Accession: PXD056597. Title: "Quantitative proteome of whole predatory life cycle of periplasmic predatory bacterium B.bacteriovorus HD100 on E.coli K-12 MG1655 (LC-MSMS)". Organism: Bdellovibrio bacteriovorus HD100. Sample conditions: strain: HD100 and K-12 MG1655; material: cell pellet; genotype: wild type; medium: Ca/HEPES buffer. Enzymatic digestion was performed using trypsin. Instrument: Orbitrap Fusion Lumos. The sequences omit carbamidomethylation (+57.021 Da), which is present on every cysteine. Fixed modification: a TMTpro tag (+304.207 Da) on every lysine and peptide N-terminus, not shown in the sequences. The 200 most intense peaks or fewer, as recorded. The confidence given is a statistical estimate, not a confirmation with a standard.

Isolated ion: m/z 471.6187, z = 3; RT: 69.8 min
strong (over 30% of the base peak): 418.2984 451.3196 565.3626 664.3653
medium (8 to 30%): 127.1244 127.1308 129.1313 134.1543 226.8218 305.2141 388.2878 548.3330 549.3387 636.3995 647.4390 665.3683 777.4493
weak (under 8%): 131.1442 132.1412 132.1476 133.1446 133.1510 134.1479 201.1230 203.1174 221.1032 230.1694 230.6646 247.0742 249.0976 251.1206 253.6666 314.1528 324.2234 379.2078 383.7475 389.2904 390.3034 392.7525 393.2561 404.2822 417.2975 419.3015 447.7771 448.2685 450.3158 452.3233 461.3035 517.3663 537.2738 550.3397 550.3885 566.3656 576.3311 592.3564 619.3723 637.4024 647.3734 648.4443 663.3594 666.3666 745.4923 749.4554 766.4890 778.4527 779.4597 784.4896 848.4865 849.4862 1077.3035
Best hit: IMDLANK, very strong, 99%
Modified residues: only the fixed ones
Molecular formula: C50[13C]14H111N11[15N]4O17S
Share of listed intensity explained: 79%
Bond coverage: 6 of 6
Protein: Lipopolysaccharide biosynthesis protein (rffA, Q6MLY2)
Protein positions: 139-145
Measured neutral mass: 1411.834 Da
Order taken from the database: none
Identified fragments:
mz,ion
451.3196,y_1
565.3626,y_2
636.3995,y_3
418.2984,b_1
549.3387,b_2
664.3653,b_3
777.4493,b_4
848.4865,b_5
548.3330,y_2-17
619.3723,y_3-17
390.3034,a_1
749.4554,a_4
247.0742,int. MD
305.2141,tag ion
127.1244,reporter
127.1308,reporter
129.1313,reporter
131.1442,reporter
132.1412,reporter
132.1476,reporter
133.1446,reporter
133.1510,reporter
134.1479,reporter
134.1543,reporter
419.3015,b_1 isotope
452.3233,y_1 isotope
550.3397,b_2 isotope
566.3656,y_2 isotope
637.4024,y_3 isotope
665.3683,b_3 isotope
666.3666,b_3 2nd isotope
778.4527,b_4 isotope
779.4597,b_4 2nd isotope
849.4862,b_5 isotope